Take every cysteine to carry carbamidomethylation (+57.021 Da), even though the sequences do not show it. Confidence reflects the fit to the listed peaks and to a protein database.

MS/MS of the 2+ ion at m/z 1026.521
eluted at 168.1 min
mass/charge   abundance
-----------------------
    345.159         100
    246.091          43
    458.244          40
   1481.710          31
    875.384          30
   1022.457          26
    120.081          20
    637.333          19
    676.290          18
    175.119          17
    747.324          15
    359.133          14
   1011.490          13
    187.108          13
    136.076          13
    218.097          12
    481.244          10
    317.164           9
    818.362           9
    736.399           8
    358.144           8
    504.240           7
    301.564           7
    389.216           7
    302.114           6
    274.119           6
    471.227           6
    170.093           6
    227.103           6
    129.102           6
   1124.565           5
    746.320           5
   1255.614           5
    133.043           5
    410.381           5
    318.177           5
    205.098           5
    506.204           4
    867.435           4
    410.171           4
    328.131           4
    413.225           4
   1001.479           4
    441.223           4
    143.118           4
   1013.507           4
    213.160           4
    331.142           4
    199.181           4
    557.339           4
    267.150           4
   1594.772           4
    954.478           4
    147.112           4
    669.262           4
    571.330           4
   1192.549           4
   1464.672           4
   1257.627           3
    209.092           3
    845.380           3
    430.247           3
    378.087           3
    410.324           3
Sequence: NMVIIPEMIGSMVGVYNGK, probability 0.99
Chemical formula: C90H150N22O26S3 | Theoretical neutral mass: 2051.0254 Da | Explained intensity: 60% | Bond coverage: 14 of 18 | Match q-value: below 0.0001 | Order not shown by the fragments: N1-M2, P6-E7, G14-V15, N17-G18
Labelled peaks: 147.112 y1, 318.177 y3, 481.244 y4, 637.333 y6, 736.399 y7, 867.435 y8, 954.478 y9, 1011.490 y10, 1124.565 y11, 1255.614 y12, 1481.710 y14, 1594.772 y15, 246.091 b2, 345.159 b3, 458.244 b4, 571.330 b5, 129.102 y1-H2O, 187.108 y2-NH3, 1464.672 y14-NH3, 328.131 b3-NH3, 441.223 b4-NH3, 218.097 a2, 317.164 a3, 430.247 a4, 209.092 internal PE-H2O, 213.160 internal VI, 227.103 internal PE, 358.144 internal PEM, 471.227 internal IPEM, 136.076 imm. Y

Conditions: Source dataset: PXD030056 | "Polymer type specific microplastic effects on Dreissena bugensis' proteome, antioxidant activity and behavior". Species sampled: Dreissena rostriformis bugensis. The sample: material: digestive gland. Digestion was done with trypsin. Instrument = Q Exactive HF-X.